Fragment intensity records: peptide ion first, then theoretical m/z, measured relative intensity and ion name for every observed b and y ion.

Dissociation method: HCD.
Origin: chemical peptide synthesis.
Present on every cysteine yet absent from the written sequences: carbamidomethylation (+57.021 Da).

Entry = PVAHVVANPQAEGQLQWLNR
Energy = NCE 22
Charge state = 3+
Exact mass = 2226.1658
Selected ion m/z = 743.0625
  peak_mz      Int. Annotation
-----------------------------
  175.119        12      y(1)
  289.162        35      y(2)
  402.246        27      y(3)
  443.251        12    b(9)^2
  504.293         4      b(5)
  507.280        73   b(10)^2
  507.778        27    y(8)^2
  542.799        58   b(11)^2
  572.299        15    y(9)^2
  588.325        65      y(4)
  603.361         8      b(6)
  607.320        42   b(12)^2
  607.817        15   y(10)^2
  635.831        23   b(13)^2
  674.398        19      b(7)
  699.860        50   b(14)^2
  716.384        65      y(5)
  720.373        81   y(12)^2
  756.402        50   b(15)^2
  788.441       100      b(8)
  820.431        54   b(16)^2
  829.468        46      y(6)
  913.471        31   b(17)^2
  957.526        15      y(7)
  970.013        35   b(18)^2
 1013.553        12     b(10)
 1014.548        62      y(8)
 1084.590        15     b(11)
 1143.591        42      y(9)
 1214.628        38     y(10)

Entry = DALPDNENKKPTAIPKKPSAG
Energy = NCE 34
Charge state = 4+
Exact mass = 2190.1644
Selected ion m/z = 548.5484
  peak_mz      Int. Annotation
-----------------------------
  147.076         3      y(2)
  187.071        72      b(2)
  234.108         2      y(3)
  300.155        12      b(3)
  331.161        28      y(4)
  342.706        37    y(7)^2
  399.248         3    y(8)^2
  459.256        11      y(5)
  485.290         1   y(10)^2
  533.816        19   y(11)^2
  560.653        10   y(16)^3
  587.351         4      y(6)
  597.864         4   y(12)^2
  598.995        10   y(17)^3
  631.346       100   y(18)^3
  661.911         1   y(13)^2
  669.041         8   y(19)^3
  684.404        51      y(7)
  718.933         3   y(14)^2
  783.454         1   y(15)^2
  797.488         3      y(8)
  840.476         4   y(16)^2
  868.525         2      y(9)
  897.989         5   y(17)^2
  969.573         1     y(10)
 1066.625         5     y(11)

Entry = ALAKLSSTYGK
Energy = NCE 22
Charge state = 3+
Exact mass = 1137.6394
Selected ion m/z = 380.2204
  peak_mz      Int. Annotation
-----------------------------
  147.113         5      y(1)
  185.128        18      b(2)
  204.134         5      y(2)
  234.626         1    y(4)^2
  367.198         8      y(3)
  442.248        12    y(8)^2
  468.245         5      y(4)
  477.766       100    y(9)^2
  534.308        34   y(10)^2
  555.277         6      y(5)
  584.377         1      b(6)
  642.309        16      y(6)
  671.409         1      b(7)
  755.393        32      y(7)
  883.488         2      y(8)

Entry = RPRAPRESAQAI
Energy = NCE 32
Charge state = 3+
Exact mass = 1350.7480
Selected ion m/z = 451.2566
  peak_mz      Int. Annotation
-----------------------------
  132.102        48      y(1)
  203.139        22      y(2)
  205.635         5    b(3)^2
  241.153         2    b(4)^2
  254.161         4      b(2)
  367.730         6    b(6)^2
  432.252         5    b(7)^2
  475.768         4    b(8)^2
  511.286        40    b(9)^2
  549.804         2   y(10)^2
  575.315       100   b(10)^2
  598.331         7   y(11)^2
  610.834        36   b(11)^2
  871.463         3      y(8)
  942.500         2      y(9)

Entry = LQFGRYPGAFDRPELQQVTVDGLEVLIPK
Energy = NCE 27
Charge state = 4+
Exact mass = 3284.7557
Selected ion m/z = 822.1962
  peak_mz      Int. Annotation
-----------------------------
  147.113         6      y(1)
  242.150        28      b(2)
  244.166        80      y(2)
  357.250        29      y(3)
  389.218         2      b(3)
  470.334         7      y(4)
  495.761         4    b(9)^2
  541.826         2   y(10)^2
  569.296         2   b(10)^2
  569.402         8      y(5)
  583.302         1   b(15)^3
  592.350         1   y(11)^2
  625.988        18   b(16)^3
  668.674        39   b(17)^3
  698.445        23      y(6)
  701.697        10   b(18)^3
  704.860         6   b(12)^2
  735.380        43   b(19)^3
  753.386         4   b(13)^2
  765.404         4      b(6)
  768.403         1   b(20)^3
  806.745         2   b(21)^3
  811.529         7      y(7)
  825.752        13   b(22)^3
  863.447         6   b(23)^3
  868.550        29      y(8)
  874.449        24   b(15)^2
  906.461        11   b(24)^3
  938.479        82   b(16)^2
  939.484        47   b(25)^3
  983.577        75      y(9)
  990.516         2      b(9)
 1002.508       100   b(17)^2
 1015.545        19   y(27)^3
 1052.042        53   b(18)^2
 1082.646        29     y(10)
 1102.566        25   b(19)^2
 1152.100        17   b(20)^2
 1183.693        43     y(11)
 1209.614         7   b(21)^2
 1238.124        22   b(22)^2
 1252.611         2     b(11)
 1282.762         7     y(12)
 1294.666         5   b(23)^2
 1359.188        11   b(24)^2
 1408.712         7     b(12)
 1410.820         2     y(13)
 1465.264         4   b(26)^2

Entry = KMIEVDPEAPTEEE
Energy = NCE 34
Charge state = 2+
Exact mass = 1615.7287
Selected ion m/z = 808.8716
  peak_mz      Int. Annotation
-----------------------------
  148.060        48      y(1)
  260.143         5      b(2)
  277.103        20      y(2)
  373.227        18      b(3)
  406.146         9      y(3)
  407.212         2    b(7)^2
  471.734         3    b(8)^2
  502.269        14      b(4)
  507.193         7      y(4)
  507.252         2    b(9)^2
  601.338        36      b(5)
  604.246       100      y(5)
  675.283        16      y(6)
  716.365        68      b(6)
  813.417         3      b(7)
  901.379         8      y(8)
  942.460        23      b(8)
 1013.497        69      b(9)
 1211.598         4     b(11)
 1340.640         3     b(12)

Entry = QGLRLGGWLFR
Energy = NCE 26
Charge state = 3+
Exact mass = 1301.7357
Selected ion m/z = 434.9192
  peak_mz      Int. Annotation
-----------------------------
  175.119         9      y(1)
  218.139         8    y(3)^2
  311.179         5    y(4)^2
  322.187        56      y(2)
  424.742         1    y(7)^2
  435.271       100      y(3)
  502.793         7    y(8)^2
  559.335        12    y(9)^2
  587.846        35   y(10)^2
  621.351        11      y(4)
  678.372        14      y(5)
  682.399         2      b(7)
  735.394        12      y(6)
  848.478         3      y(7)

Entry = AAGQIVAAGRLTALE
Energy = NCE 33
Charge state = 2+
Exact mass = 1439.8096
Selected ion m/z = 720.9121
  peak_mz      Int. Annotation
-----------------------------
  143.081        28      b(2)
  148.060        12      y(1)
  200.103         8      b(3)
  261.145        13      y(2)
  328.162        52      b(4)
  441.246        19      b(5)
  448.259         2   b(10)^2
  540.314         6      b(6)
  546.313         3      y(5)
  555.325         2   b(12)^2
  611.351         3      b(7)
  682.388         2      b(8)
  702.414         3      y(6)
  759.436        26      y(7)
  830.473        35      y(8)
  895.511         4     b(10)
  901.510        87      y(9)
 1000.579       100     y(10)
 1008.595         2     b(11)
 1109.643         5     b(12)
 1113.663        37     y(11)
 1180.680         9     b(13)
 1298.743         4     y(13)

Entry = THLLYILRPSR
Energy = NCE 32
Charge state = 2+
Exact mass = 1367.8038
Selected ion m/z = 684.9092
  peak_mz      Int. Annotation
-----------------------------
  175.119        17      y(1)
  239.114       100      b(2)
  352.198        70      b(3)
  359.204        22      y(3)
  465.282        13      b(4)
  565.856        13    y(9)^2
  634.385        17   y(10)^2
  741.473         9      y(6)
  904.536        13      y(7)
 1010.615         4      b(8)
 1017.620        13      y(8)
 1130.704        13      y(9)

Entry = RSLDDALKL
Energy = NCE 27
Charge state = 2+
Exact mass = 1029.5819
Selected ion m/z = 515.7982
  peak_mz      Int. Annotation
-----------------------------
  260.197        22      y(2)
  444.318         6      y(4)
  450.251         2    b(8)^2
  472.251         6      b(4)
  559.345         4      y(5)
  587.278        13      b(5)
  658.315        20      b(6)
  771.400       100      b(7)
  899.495         4      b(8)